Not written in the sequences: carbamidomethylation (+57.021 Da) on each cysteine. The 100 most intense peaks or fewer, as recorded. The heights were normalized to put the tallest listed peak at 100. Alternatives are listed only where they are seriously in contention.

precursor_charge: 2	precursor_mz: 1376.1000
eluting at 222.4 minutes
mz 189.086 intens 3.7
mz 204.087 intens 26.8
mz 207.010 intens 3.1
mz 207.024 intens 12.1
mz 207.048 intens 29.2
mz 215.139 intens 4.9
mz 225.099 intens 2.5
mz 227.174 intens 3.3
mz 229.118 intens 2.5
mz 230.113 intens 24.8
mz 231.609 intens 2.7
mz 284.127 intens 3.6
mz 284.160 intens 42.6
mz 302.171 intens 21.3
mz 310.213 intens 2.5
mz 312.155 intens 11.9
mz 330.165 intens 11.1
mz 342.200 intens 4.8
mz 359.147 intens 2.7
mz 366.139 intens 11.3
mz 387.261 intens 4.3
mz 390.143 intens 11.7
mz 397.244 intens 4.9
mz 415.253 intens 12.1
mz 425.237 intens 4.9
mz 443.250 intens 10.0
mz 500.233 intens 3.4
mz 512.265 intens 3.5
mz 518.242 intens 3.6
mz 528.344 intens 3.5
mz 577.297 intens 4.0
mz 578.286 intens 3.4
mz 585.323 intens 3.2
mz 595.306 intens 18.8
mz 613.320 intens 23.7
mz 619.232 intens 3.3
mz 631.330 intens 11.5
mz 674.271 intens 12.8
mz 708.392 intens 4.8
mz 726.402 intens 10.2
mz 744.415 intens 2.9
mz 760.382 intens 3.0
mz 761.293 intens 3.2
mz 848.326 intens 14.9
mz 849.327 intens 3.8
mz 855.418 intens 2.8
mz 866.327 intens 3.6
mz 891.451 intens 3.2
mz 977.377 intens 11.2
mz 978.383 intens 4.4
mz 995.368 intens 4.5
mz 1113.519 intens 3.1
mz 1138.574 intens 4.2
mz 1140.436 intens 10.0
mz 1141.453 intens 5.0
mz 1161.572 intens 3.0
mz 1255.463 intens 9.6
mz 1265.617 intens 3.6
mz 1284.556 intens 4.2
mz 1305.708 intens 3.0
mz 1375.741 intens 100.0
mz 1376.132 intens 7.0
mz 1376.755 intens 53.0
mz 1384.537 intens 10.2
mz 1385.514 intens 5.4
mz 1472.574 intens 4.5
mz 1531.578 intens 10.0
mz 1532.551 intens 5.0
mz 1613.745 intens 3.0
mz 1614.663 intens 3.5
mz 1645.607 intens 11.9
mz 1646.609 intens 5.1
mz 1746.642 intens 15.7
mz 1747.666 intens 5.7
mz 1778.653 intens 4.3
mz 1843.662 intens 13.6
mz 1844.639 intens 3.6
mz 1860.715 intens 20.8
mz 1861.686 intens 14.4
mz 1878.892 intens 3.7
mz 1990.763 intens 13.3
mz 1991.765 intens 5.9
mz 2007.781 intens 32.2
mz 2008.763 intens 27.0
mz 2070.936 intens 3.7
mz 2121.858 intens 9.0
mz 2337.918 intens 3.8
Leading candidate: STLIDTLFNTNFEDYESSHFCPN
Confidence: 99%
Other contenders: -
Mods: only the fixed ones
Calculated mass: 2750.1806 Da
Precursor error: +1.8 ppm
Intensity explained: 48%
Precursor neutral mass: 2750.185 Da
Fragment assignments: 189.086 = b2, 215.139 = int. TL, 225.099 = int. SH, 227.174 = int. LI, 229.118 = int. ID, 230.113 = y2, 284.160 = b3-H2O, 302.171 = b3, 312.155 = int. IDT-H2O, 330.165 = int. IDT, 342.200 = int. LID, 387.261 = a4, 390.143 = y3, 397.244 = b4-H2O, 415.253 = b4, 443.250 = int. TLID, 512.265 = b5-H2O, 613.320 = b6-H2O, 631.330 = b6, 674.271 = y5, 726.402 = b7-H2O, 744.415 = b7, 761.293 = y6, 848.326 = y7, 849.327 = y7 13C, 977.377 = y8, 978.383 = y8 13C, 1140.436 = y9, 1255.463 = y10, 1531.578 = y12, 1645.607 = y13, 1646.609 = y13 13C, 1746.642 = y14, 1843.662 = y15-NH3, 1860.715 = y15, 1990.763 = y16-NH3, 1991.765 = y16-NH3 13C, 2007.781 = y16

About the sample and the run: The sample is from Homo sapiens. Sample conditions: strain: OVISE; material: cultured cells; genotype: ARID1A mutant with tet-inducible wild-type ARID1A; treatment: doxycycline (ARID1A induction); dose: 1 µg/ml; time: 96 h; medium: RPMI 1640 with 10% fetal calf serum. Fragmentation type: HCD.